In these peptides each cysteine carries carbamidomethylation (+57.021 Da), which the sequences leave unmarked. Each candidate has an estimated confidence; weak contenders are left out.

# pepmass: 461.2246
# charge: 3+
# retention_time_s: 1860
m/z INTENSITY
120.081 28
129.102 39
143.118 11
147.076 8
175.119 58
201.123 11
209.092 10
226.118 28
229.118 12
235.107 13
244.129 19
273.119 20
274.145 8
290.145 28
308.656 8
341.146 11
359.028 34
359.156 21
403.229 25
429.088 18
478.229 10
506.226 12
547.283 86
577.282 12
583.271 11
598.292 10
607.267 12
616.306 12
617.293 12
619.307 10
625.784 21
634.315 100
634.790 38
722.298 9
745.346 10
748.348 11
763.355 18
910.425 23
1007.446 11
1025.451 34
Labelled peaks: 175.119 = y1; 290.145 = y2; 403.229 = y3; 547.283 = y5; 274.145 = y5++; 634.315 = y6; 763.355 = y7; 910.425 = y8; 1025.451 = y9; 577.282 = y10++; 634.790 = y11++; 229.118 = b2; 619.307 = b5; 748.348 = b6; 273.119 = y2-NH3; 616.306 = y6-H2O; 617.293 = y6-NH3; 308.656 = y6-H2O++; 745.346 = y7-H2O; 1007.446 = y9-H2O; 625.784 = y11-H2O++; 201.123 = a2; 244.129 = int DK; 359.156 = int DKD; 506.226 = int DKDF; 120.081 = immonium F
Potential peptides:
* IDKDFESSGLDR - confident
Chemical formula: C58H92N16O23
Mass error: -0.1 ppm
Explained intensity: 74%
Cleavages seen: 10 of 11
Protein: Tubulin-specific chaperone C (TBCC, Q15814)
Protein's organism: Homo sapiens
Precursor neutral mass: 1380.652 Da
Stretches of unproven order: S8-G9

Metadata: Species sampled: Homo sapiens. Fragmented by HCD.